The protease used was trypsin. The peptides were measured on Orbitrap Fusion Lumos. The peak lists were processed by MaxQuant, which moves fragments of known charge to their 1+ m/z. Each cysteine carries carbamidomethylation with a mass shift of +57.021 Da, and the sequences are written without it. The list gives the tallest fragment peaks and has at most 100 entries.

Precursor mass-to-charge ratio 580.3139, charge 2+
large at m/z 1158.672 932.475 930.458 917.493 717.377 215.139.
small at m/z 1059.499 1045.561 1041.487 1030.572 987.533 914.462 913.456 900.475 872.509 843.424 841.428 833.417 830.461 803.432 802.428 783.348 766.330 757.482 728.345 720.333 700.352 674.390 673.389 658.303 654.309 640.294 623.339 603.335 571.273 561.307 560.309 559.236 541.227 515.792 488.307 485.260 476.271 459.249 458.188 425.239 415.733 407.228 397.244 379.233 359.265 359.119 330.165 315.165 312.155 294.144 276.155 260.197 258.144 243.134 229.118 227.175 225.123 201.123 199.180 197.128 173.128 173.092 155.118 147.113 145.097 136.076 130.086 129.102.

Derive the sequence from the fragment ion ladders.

The uncharged mass of the precursor at m/z 580.3139 (2+) is 1158.613 Da.

y fragments, read from the C-terminus, starting with one water and one proton (19.018):
y1 147.113: +128.095 = K
y2 260.197: +113.084 = L/I
y3 359.265: +99.068 = V
y4 488.307: +129.042 = E
y ion 830.461: +342.154 = a gap of unknown composition
y ion 917.493: +87.032 = S
y ion 1030.572: +113.079 = L/I
Final y -> MH+: 129.05 = E

b series | from N-terminus | start H+ (1.007):
b2 243.134: +242.127 = a mass that would fit E + L/I, or K + N
b3 330.165: +87.031 = S

So far the sequence reads ELS<gap 342.154>EVLK, with masses in place of the unread parts. Mass does not tell L from I, so L stands for either.

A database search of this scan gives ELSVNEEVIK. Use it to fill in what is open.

The gap of 342.154 is VNE, calculated 342.154.
Peptide mass: 1158.613 Da (calculated).

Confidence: 99%
Explained peaks:
- y1-H2O, 129.102
- y1-NH3, 130.086
- y1, 147.113
- a2, 215.139
- b2-H2O, 225.123
- b2, 243.134
- y2, 260.197
- b3-H2O, 312.155
- b3, 330.165
- y3, 359.265
- y7++, 415.733
- y8++, 459.249
- y4, 488.307
- y9++, 515.792
- b6-H2O, 654.309
- b7-H2O, 783.348
- y7, 830.461
- y8, 917.493
- y9, 1030.572